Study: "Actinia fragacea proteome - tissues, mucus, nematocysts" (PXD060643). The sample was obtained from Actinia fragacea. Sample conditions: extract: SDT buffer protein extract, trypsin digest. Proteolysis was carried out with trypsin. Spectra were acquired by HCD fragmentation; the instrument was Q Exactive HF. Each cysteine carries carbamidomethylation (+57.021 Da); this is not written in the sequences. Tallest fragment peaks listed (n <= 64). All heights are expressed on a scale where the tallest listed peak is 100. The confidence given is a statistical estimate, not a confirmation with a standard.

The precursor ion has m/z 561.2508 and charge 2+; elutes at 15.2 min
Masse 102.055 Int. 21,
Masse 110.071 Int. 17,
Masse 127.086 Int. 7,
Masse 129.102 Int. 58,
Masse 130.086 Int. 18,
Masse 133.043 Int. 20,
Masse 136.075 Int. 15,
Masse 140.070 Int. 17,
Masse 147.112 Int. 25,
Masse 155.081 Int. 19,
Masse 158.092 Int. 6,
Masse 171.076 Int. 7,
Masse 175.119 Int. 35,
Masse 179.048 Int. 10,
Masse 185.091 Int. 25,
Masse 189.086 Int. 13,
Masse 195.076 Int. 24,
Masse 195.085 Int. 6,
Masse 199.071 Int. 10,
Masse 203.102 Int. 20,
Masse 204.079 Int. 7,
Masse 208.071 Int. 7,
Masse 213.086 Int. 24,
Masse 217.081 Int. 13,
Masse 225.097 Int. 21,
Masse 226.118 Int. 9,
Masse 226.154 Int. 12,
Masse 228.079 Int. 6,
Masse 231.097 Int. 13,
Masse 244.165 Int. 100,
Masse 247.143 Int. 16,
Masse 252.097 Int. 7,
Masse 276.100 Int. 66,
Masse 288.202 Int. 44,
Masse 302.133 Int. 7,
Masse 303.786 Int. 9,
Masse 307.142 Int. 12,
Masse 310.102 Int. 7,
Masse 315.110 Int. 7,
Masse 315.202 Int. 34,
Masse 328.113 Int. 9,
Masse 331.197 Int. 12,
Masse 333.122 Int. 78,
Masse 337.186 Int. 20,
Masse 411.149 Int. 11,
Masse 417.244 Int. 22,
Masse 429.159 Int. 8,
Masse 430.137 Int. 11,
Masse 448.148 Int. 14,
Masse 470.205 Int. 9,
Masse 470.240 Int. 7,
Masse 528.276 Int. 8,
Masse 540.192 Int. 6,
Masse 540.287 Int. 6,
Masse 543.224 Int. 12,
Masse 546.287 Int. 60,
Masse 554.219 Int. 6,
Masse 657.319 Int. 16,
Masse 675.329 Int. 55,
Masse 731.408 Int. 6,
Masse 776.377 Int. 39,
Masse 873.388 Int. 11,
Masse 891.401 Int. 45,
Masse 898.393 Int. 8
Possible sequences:
  ETDTEEEIR | almost certain, 99%
Elemental formula: C44H72N12O22
Calculated monoisotopic mass: 1120.4884 Da
Cleavages seen: 7 of 8
Measured neutral mass: 1120.487 Da
Residues the ladder does not order: E1-T2
Assigned peaks:
175.12 y1+
288.20 y2+
417.24 y3+
546.29 y4+
675.33 y5+
776.38 y6+
891.40 y7+
231.10 b2+
158.09 y1-NH3+
528.28 y4-H2O+
657.32 y5-H2O+
873.39 y7-H2O+
213.09 b2-H2O+
328.11 b3-H2O+
429.16 b4-H2O+
102.06 a1+
203.10 a2+